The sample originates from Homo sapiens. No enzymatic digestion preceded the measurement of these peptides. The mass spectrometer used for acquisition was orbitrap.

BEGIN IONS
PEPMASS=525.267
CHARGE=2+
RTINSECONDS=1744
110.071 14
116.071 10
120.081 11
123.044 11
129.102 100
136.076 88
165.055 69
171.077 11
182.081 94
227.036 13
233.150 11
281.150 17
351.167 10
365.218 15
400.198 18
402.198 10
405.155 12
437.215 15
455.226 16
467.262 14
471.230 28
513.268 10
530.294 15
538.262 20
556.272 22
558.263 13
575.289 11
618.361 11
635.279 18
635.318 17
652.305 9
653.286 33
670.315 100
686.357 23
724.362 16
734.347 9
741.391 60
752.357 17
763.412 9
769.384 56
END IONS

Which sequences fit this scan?
- [Gln->pyro-Glu]-QQKSTNVVY - very high

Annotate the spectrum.
182.081 y1, 281.150 y2, 455.226 b4, 556.272 b5, 670.315 b6, 769.384 b7, 351.167 b3-17, 437.215 b4-18, 538.262 b5-18, 652.305 b6-18, 653.286 b6-17, 752.357 b7-17, 741.391 a7, 402.198 internal STNV, 136.076 Imm-Y

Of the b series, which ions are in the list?
b4, b5, b6 and b7.

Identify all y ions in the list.
y1 and y2.

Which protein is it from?
Bifunctional 3'-phosphoadenosine 5'-phosphosulfate synthase 2 (PAPSS2, O95340), residues 12 to 20.

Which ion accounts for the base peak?
m/z 670.315 is due to b6, that is, the first 6 residues (QQKSTN), charge 1+.